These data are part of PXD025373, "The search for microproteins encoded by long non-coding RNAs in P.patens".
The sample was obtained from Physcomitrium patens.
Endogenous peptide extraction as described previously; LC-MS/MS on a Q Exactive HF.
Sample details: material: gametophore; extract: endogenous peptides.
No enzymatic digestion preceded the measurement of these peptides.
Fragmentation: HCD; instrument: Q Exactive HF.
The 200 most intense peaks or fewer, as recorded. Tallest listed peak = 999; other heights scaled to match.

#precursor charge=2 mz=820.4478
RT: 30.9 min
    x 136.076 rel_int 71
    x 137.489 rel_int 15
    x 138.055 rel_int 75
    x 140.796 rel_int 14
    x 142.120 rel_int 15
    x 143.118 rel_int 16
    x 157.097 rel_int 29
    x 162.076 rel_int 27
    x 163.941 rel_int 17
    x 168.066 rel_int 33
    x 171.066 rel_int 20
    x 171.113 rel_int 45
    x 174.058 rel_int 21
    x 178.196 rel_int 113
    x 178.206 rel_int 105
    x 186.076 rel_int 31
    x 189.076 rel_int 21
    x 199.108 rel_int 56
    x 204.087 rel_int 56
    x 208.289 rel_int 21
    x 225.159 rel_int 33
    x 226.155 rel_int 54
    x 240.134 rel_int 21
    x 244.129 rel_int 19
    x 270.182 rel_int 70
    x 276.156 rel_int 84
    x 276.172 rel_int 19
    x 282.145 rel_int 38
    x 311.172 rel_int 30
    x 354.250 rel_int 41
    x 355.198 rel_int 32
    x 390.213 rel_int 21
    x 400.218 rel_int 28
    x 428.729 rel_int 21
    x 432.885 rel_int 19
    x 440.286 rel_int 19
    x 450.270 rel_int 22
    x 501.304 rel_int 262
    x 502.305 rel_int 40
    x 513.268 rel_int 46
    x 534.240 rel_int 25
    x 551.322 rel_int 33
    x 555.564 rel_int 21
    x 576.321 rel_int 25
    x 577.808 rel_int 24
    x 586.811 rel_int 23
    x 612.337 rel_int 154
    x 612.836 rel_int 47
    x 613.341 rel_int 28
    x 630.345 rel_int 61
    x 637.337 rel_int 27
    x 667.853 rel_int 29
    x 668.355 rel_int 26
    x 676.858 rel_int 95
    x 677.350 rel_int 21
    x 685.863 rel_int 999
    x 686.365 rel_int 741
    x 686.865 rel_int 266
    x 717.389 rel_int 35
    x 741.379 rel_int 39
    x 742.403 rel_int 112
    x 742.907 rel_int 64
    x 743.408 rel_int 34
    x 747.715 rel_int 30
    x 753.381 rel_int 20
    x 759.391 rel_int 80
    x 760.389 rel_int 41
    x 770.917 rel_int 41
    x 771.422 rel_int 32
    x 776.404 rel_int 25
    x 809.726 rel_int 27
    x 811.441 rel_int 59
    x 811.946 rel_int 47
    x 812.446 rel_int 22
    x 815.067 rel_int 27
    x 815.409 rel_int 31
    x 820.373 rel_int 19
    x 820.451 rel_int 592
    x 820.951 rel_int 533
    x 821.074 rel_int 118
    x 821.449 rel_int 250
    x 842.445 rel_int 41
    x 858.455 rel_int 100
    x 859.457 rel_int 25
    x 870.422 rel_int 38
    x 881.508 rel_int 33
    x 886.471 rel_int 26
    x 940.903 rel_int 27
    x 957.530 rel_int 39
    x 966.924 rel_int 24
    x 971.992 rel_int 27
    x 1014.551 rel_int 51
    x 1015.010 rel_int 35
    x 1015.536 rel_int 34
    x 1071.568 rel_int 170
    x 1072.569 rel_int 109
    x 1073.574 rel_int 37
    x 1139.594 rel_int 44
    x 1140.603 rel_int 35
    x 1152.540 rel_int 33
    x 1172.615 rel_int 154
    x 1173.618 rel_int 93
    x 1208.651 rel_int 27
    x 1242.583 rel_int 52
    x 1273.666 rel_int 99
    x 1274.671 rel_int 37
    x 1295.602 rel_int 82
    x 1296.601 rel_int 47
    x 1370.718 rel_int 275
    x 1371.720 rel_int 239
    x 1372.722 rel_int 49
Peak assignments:
* 685.863 = y13++
* 686.365 = y13++ isotope
* 820.451 = prec++
* 820.951 = prec++ isotope
* 1370.718 = y13+
* 686.865 = y13++ 2nd isotope
* 501.304 = y4+
* 821.449 = prec++ 2nd isotope
* 1371.720 = y13+ isotope
* 1071.568 = y10+
* 612.337 = y5-H2O+
* 1172.615 = y11+
* 742.403 = y14++
* 1072.569 = y10+ isotope
* 858.455 = y7+
* 1273.666 = y12+
* 676.858 = y13-H2O++
* 1173.618 = y11+ isotope
* 276.156 = y2+
* 759.391 = y6+
* 270.182 = b3+
* 742.907 = y14++ isotope
* 630.345 = y5+
* 811.441 = prec-H2O++
* 199.108 = internal-PT
* 226.155 = internal-PK
* 1014.551 = y9+
* 1372.722 = y13+ 2nd isotope
* 811.946 = prec-H2O++ isotope
* 513.268 = internal-PTTGGV
* 171.113 = internal-GL
* 1139.594 = b12+
* 354.250 = internal-PKK
* 760.389 = y6+ isotope
* 770.917 = y15++
* 502.305 = y4+ isotope
* 957.530 = y8+
* 741.379 = y6-H2O+
* 1274.671 = y12+ isotope
* 1073.574 = y10+ 2nd isotope
* 1140.603 = b12+ isotope
* 743.408 = y14++ 2nd isotope
* 881.508 = b10+
* 551.322 = b6-H2O+
* 355.198 = internal-EPK
* 771.422 = y15++ isotope
* 157.097 = b2+
* 613.341 = y5-H2O+ isotope
* 637.337 = y12++
* 859.457 = y7+ isotope
* 577.808 = y11-H2O++
* 586.811 = y11++
* 812.446 = prec-H2O++ 2nd isotope
* 450.270 = b5-H2O+
* 677.350 = y13-NH3++
* 143.118 = internal-GL-CO
Peptide candidates:
#1 VGLPTTGGVVEEPKKE | 99%
Elemental formula: C72H122N18O25
Precursor error: -1.1 ppm
Share of listed intensity explained: 78%
Backbone bonds with an ion: 13 of 15
Species: Physcomitrium patens
Observed mass: 1638.881 Da
Stretches of unproven order: P13-K14, K15-E16